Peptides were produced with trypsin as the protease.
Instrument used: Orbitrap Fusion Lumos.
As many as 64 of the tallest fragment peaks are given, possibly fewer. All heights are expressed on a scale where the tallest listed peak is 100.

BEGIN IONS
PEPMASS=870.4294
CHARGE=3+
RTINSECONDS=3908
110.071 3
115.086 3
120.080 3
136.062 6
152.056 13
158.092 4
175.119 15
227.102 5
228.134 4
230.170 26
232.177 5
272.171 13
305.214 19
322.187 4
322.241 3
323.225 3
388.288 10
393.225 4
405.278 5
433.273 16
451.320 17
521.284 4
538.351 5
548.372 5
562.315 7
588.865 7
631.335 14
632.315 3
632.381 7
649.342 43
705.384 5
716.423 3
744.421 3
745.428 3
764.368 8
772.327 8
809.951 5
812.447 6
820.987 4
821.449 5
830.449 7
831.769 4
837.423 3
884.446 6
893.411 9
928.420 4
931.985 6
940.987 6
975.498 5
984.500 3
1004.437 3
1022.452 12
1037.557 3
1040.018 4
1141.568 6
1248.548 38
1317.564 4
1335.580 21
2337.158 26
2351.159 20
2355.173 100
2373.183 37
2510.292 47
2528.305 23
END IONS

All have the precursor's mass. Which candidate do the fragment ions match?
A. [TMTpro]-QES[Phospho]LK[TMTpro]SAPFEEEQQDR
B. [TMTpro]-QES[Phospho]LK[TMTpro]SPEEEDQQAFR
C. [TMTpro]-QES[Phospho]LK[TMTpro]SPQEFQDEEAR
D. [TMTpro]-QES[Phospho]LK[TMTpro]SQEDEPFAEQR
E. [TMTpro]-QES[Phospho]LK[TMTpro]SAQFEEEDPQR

B, i.e. [TMTpro]-QES[Phospho]LK[TMTpro]SPEEEDQQAFR.

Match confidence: confident
Marked peaks: y1 175.12, y2 322.19, y3 393.23, y4 521.28, y5 649.34, y6 764.37, y7 893.41, y8 1022.45, y10 1248.55, y11 1335.58, y12^2 884.45, y13^2 940.99, b1 433.27, b2 562.32, y1-17 158.09, y5-17 632.32, y8-18 1004.44, y11-18 1317.56, y14-98^2 975.50, y15-98^2 1040.02, b3-98 631.34, b4-98 744.42, b5-98^2 588.87, b6-98^2 632.38, b8-98^2 745.43, b9-98^2 809.95, b11-98^2 931.99, a1 405.28, int(PE) 227.10, immonium F 120.08, intact tag 305.21